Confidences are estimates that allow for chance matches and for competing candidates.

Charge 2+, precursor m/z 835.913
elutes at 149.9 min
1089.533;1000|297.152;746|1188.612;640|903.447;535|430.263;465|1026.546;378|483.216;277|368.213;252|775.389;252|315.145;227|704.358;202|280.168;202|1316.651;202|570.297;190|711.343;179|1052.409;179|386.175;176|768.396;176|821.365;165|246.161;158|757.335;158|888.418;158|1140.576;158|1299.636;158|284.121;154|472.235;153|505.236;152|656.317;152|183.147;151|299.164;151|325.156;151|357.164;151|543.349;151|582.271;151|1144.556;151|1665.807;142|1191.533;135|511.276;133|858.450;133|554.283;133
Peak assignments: {"704.358": "y6", "775.389": "y7", "903.447": "y8", "1089.533": "y9", "1188.612": "y10", "1316.651": "y11", "284.121": "b3", "483.216": "b5", "1299.636": "y11-NH3", "297.152": "int. PAQ"}
Plausible peptides:
1. ADPAQVWQALSEAER (confidence 0.99)
Modifications: none | Formula: C72H111N21O25 | Theoretical neutral mass: 1669.8060 Da | Bonds covered: 7 of 14 | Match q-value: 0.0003 | Order taken from the database: A1-P3, L10-R15

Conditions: Sample details: organism: marine sediment microbial community; material: marine sediment proteome. enzyme=trypsin. Acquisition instrument: TripleTOF 5600.